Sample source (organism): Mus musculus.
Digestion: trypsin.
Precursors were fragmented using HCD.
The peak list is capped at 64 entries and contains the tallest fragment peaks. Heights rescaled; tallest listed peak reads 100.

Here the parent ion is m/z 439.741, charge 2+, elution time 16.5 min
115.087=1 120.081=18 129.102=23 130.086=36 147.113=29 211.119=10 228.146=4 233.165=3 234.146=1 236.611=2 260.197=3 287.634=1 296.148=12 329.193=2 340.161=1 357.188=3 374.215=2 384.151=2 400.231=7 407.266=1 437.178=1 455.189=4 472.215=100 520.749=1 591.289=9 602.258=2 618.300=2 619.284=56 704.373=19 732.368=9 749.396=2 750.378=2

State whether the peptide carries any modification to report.
No, nothing to report.

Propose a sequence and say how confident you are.
AREDFIK
Confidence: firm

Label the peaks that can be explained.
120.081  imm. F
129.102  y1-H2O
130.086  y1-NH3
147.113  y1
211.119  b2-NH3
228.146  b2
236.611  b4(2+)
260.197  y2
329.193  a3
340.161  b3-NH3
357.188  b3
407.266  y3
455.189  b4-NH3
472.215  b4
591.289  a5
602.258  b5-NH3
619.284  b5
704.373  a6
732.368  b6

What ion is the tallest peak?
The ion observed at m/z 472.215 is b4. It represents the first 4 residues (ARED), charge 1+.

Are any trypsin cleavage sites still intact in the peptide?
Missed cleavage count: 1; located after R2.